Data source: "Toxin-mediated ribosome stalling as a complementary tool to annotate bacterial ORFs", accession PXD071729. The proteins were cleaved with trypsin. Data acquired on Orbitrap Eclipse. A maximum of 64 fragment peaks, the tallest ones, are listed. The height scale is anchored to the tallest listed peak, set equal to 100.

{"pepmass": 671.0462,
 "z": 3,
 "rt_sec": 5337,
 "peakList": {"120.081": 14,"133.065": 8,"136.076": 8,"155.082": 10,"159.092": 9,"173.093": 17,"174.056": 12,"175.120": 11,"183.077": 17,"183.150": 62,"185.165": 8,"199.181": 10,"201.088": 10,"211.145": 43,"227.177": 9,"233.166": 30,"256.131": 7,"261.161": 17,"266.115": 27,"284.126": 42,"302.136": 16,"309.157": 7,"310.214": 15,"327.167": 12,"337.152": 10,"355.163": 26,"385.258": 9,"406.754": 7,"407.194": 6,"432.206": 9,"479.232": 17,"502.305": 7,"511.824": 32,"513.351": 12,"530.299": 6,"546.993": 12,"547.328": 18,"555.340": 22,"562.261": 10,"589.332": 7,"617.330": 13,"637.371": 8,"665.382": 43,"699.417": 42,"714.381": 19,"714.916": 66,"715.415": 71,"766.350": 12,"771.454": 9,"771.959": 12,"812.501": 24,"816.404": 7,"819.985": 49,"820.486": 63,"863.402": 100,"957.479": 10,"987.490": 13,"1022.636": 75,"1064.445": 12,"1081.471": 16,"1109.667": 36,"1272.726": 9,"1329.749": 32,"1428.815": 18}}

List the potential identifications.
1. EATAPIVGYSPIIGEKPLR, confident, 99%

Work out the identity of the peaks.
y1 (175.120), y3 (385.258), y4 (513.351), y6 (699.417), y7 (812.501), y7^2+ (406.754), y9 (1022.636), y9^2+ (511.824), y10 (1109.667), y10^2+ (555.340), y11 (1272.726), y12 (1329.749), y12^2+ (665.382), y13 (1428.815), y13^2+ (714.916), y14^2+ (771.454), y15^2+ (819.985), b2 (201.088), b3 (302.136), b2-H2O (183.077), b3-H2O (284.126), b4-H2O (355.163), a2 (173.093), PI-CO internal (183.150), II-CO internal (199.181), PI internal (211.145), II internal (227.177), PIV internal (310.214), VGYS internal (407.194), PIVGY internal (530.299), PIVGYS internal (617.330), imm. Y (136.076), y13^2+ M+1 (715.415), y14^2+ M+1 (771.959), y15^2+ M+1 (820.486)

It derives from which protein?
Phosphoenolpyruvate transferase (fbiA, P9WP81), residues 235 to 253.

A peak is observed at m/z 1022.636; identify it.
The ion y9 accounts for m/z 1022.636: the last 9 residues (PIIGEKPLR), charge 1+.

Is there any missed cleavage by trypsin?
There are none.

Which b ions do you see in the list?
b2 and b3.